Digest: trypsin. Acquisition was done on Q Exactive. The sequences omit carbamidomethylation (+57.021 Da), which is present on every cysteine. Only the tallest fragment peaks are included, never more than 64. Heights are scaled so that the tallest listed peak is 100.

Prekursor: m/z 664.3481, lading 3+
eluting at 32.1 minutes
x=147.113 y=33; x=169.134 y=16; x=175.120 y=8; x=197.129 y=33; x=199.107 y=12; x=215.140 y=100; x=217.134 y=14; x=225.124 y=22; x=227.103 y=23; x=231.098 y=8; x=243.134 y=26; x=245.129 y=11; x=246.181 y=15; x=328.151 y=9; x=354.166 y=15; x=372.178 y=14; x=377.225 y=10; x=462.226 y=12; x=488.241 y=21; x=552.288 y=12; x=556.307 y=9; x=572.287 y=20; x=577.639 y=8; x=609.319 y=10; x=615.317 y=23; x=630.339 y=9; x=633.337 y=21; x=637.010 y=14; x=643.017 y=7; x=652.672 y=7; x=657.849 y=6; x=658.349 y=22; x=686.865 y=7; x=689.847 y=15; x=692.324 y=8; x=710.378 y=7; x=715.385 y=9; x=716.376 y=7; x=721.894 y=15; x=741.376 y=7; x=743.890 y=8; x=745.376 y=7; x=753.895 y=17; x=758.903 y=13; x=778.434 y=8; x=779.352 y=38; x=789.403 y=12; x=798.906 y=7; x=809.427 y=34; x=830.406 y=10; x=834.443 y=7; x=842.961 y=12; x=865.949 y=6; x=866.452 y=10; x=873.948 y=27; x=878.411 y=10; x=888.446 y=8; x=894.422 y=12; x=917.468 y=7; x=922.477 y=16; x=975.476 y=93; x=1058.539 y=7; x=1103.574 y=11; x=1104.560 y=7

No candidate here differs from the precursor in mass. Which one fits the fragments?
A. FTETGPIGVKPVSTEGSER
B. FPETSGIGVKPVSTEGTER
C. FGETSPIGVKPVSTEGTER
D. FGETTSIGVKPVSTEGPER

Option B, FPETSGIGVKPVSTEGTER. Matches among the b and y ions: 2 for A, 17 for B, 13 for C and 2 for D.

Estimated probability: 99%
Fragment ions: y1 175.120 | a2 217.134 | b2 245.129 | int(PET) 328.151 | y4 462.226 | y9++ 488.241 | y10++ 552.288 | y18+++ 615.317 | y12++ 630.339 | y6 692.324 | y14++ 715.385 | y15++ 758.903 | y7 779.352 | y16++ 809.427 | y17++ 873.948 | y8 878.411 | b9 888.446 | y18++ 922.477 | y9 975.476 | y10 1103.574
Likely also present: EIELKDKLQNM[Oxidation]GAQMVK, 3+, precursor 664.35. Ions: y1 147.113 | b2 243.134 | y2 246.181 | b3 372.178 | y3 377.225 | y6 633.337 | y8 894.422